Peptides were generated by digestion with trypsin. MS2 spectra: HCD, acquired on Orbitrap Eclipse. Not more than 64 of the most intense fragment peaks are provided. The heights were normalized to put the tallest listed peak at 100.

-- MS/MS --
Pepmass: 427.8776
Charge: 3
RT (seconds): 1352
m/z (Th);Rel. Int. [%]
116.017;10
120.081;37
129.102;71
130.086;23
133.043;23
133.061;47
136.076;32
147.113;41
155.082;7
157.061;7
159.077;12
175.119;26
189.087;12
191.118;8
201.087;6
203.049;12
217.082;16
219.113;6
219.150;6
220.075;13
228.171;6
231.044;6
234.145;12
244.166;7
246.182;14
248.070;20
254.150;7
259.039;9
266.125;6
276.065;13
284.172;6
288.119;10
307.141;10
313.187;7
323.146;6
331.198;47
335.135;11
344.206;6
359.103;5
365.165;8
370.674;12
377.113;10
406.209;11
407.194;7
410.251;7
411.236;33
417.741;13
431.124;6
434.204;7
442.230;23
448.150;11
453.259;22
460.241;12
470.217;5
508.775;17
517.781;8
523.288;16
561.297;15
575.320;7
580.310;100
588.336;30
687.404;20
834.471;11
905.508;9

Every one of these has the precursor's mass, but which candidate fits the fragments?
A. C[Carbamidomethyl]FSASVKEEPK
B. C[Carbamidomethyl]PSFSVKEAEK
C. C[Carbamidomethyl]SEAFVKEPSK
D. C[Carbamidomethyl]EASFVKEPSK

(C)
Per candidate, the matched b and y ions number 3 for A, 2 for B, 16 for C and 11 for D.

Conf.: 0.99
What each peak is:
imm(F)	120.081
y1-18	129.102
y1-17	130.086
a1	133.043
y1	147.113
internal SE-28	189.087
internal AF-28	191.118
internal EA	201.087
internal SE	217.082
internal AF	219.113
a2	220.075
internal VK	228.171
y2	234.145
b2	248.070
internal SEA	288.119
y3-18	313.187
y3	331.198
y6^2	344.206
b3-18	359.103
b3	377.113
y7^2	417.741
y4-18	442.230
b4	448.150
y8^2	453.259
y4	460.241
y9-18^2	508.775
y9^2	517.781
y10^2	561.297
y5	588.336
y6	687.404
y7	834.471
y8	905.508